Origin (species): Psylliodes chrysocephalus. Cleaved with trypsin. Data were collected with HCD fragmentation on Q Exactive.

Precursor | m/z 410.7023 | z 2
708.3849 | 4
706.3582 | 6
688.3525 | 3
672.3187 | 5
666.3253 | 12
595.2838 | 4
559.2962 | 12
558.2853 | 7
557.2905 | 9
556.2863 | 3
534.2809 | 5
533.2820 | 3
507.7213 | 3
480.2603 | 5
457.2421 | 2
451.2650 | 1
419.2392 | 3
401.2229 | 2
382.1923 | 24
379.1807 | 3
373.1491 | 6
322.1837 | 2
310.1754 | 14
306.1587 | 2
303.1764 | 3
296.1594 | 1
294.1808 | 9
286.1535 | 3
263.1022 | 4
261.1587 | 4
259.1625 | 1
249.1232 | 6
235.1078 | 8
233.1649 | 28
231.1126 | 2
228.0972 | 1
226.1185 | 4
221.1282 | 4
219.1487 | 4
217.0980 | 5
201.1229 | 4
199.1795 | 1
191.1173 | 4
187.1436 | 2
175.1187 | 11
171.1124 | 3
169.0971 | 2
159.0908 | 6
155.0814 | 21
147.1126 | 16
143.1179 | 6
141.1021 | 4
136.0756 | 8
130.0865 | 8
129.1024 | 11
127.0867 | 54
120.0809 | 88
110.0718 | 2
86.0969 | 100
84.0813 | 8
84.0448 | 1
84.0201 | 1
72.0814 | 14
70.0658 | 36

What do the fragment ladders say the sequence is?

The precursor ion at m/z 410.7023 carries charge 2+, so its neutral mass is 819.390 Da.

The y series goes from the C-terminus, and its starting value is water plus a proton (19.018):
y1 147.1126: +128.0948 = K
y2 294.1808: +147.0682 = F
y3 480.2603: +186.0795 = W
y4 595.2838: +115.0235 = D
y5 666.3253: +71.0415 = A
From: last y ion; to: whole peptide (MH+); difference: 154.07 = a gap consistent with G + P

b series, reading in from the N-terminus, initial value a proton (1.007):
b2 155.0814: +154.0741 = a gap consistent with G + P
b3 226.1185: +71.0371 = A

Partial sequence: <gap 154.0741>ADWFK.

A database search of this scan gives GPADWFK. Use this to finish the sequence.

154.0741 = GP (calculated 154.074)
Calculated mass 819.392 Da; observed 819.390 Da.

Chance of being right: 0.99
Ion assignments: 147.1126 is y_1 | 294.1808 is y_2 | 480.2603 is y_3 | 595.2838 is y_4 | 666.3253 is y_5 | 382.1923 is y_6++ | 155.0814 is b_2 | 226.1185 is b_3 | 129.1024 is y_1-H2O | 130.0865 is y_1-NH3 | 127.0867 is a_2 | 141.1021 is internal PA-CO | 169.0971 is internal PA | 373.1491 is internal ADW | 70.0658 is Imm-P | 84.0813 is Imm-K-NH3 | 120.0809 is Imm-F | 159.0908 is Imm-W